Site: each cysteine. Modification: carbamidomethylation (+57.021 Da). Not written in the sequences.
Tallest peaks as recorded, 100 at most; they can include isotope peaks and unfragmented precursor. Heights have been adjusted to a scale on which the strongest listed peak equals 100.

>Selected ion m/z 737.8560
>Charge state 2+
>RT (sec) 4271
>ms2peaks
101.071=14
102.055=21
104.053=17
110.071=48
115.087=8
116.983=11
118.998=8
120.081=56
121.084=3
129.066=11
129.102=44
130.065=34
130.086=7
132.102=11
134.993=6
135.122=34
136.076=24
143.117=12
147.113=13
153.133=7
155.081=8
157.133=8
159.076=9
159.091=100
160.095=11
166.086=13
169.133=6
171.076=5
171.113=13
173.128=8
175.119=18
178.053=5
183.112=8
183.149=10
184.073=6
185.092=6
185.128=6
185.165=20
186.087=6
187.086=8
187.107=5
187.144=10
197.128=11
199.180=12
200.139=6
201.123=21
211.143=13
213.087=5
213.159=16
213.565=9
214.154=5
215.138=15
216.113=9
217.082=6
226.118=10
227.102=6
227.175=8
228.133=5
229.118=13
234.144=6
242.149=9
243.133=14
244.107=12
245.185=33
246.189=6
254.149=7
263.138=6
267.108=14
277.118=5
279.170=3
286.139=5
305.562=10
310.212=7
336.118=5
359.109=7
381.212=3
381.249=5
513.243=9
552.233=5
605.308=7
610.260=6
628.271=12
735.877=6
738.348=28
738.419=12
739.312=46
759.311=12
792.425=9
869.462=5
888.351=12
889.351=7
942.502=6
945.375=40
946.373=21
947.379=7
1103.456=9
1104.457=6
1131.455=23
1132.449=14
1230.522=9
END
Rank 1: HEFVDMEGWVLL
Chance of being right: 0.99
Close rivals: none close
PTMs: none; Precursor error: +0.8 ppm; Bond coverage: 9 of 11; Species: Mus musculus; Neutral mass: 1473.697 Da; Termini: one end was not made by the enzyme; Stretches of unproven order: H1-E2, F3-V4
Identified fragments: 132.102 y1 | 245.185 y2 | 267.108 b2 | 513.243 b4 | 628.271 b5 | 759.311 b6 | 888.351 b7 | 945.375 b8 | 1131.455 b9 | 1230.522 b10 | 227.175 y2-H2O | 610.260 b5-H2O | 1103.456 a9 | 102.055 imm E | 104.053 imm M | 110.071 imm H | 120.081 imm F | 159.091 imm W | 121.084 imm F iso1 | 160.095 imm W iso1 | 246.189 y2 iso1 | 889.351 b7 iso1 | 946.373 b8 iso1 | 947.379 b8 iso2 | 1104.457 a9 iso1 | 1132.449 b9 iso1

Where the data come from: The sample material stems from Mus musculus. The sample: treatment: pulsed SILAC heavy lysine diet. The proteins underwent trypsin digestion. MS2 fragmentation method: HCD.